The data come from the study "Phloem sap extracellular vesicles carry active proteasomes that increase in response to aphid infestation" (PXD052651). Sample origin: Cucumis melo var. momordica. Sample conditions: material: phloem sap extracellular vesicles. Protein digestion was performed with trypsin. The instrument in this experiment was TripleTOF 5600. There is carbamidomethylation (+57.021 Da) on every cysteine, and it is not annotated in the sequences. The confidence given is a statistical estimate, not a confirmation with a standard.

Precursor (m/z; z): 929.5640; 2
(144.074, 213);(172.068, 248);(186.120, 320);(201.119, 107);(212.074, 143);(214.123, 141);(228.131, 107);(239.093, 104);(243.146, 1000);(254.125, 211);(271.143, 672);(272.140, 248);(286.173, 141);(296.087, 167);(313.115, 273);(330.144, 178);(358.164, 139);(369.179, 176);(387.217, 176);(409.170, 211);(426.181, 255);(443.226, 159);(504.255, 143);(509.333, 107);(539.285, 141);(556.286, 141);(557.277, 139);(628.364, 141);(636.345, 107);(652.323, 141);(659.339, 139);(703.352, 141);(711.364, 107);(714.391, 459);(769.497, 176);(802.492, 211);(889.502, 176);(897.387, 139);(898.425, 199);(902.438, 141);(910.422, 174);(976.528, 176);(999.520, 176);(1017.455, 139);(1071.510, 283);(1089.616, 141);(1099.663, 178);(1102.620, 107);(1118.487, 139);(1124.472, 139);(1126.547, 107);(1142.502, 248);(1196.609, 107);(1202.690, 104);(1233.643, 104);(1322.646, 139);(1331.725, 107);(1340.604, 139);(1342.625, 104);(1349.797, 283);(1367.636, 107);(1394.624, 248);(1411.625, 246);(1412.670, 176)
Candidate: IPLGKFIISGSVTSGILR 90%
Mods: none
Molecular formula: C86H148N22O23
Calculated mass: 1857.1088 Da
Error: +2.5 ppm
Bonds covered: 5 of 17
Organism: Cucumis melo
Order taken from the database: I1-K5, G10-R18
Marked peaks: 509.33: b5; 628.36: y6-H2O; 769.50: b7; 889.50: y9; 976.53: y10; 1089.62: y11; 1202.69: y12; 1349.80: y13